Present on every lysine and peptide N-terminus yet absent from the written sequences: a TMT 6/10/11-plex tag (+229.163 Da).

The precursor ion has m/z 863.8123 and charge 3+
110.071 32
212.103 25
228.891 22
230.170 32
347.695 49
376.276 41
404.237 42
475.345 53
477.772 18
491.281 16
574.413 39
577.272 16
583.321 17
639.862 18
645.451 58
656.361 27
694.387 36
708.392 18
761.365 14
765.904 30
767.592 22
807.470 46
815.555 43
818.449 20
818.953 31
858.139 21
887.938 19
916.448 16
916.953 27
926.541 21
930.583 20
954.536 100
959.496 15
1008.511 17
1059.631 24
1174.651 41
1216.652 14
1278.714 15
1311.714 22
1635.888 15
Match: VGGHNLFPNLHDEDGLAVVK (confidence 99%)
PTMs: only the fixed ones; Formula: C111[13C]8H187N29[15N]2O33; Calculated mass: 2588.4117 Da; Matched intensity: 91%; Residues the ladder does not order: V1-N5, P8-N9
Marked peaks: {"imm. H": 110.071, "internal PN": 212.103, "whole tag": 230.170, "b5^2+": 347.695, "y1": 376.276, "b6^2+": 404.237, "y2": 475.345, "b7^2+": 477.772, "y3": 574.413, "internal PNLHD": 577.272, "b9^2+": 583.321, "b10^2+": 639.862, "y4": 645.451, "y10^2+": 656.361, "b5": 694.387, "b11^2+": 708.392, "b12^2+": 765.904, "b6": 807.470, "y6": 815.555, "y13^2+": 818.449, "y13^2+ isotope": 818.953, "parent-NH3^3+": 858.139, "b14^2+": 887.938, "b15^2+": 916.448, "b15^2+ isotope": 916.953, "a7": 926.541, "y7": 930.583, "b7": 954.536, "b17^2+": 1008.511, "y8": 1059.631, "y9": 1174.651, "b10": 1278.714, "y10": 1311.714, "y13": 1635.888}

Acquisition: The sample comes from Lacticaseibacillus rhamnosus. The digest was prepared with trypsin. The data were collected using HCD fragmentation.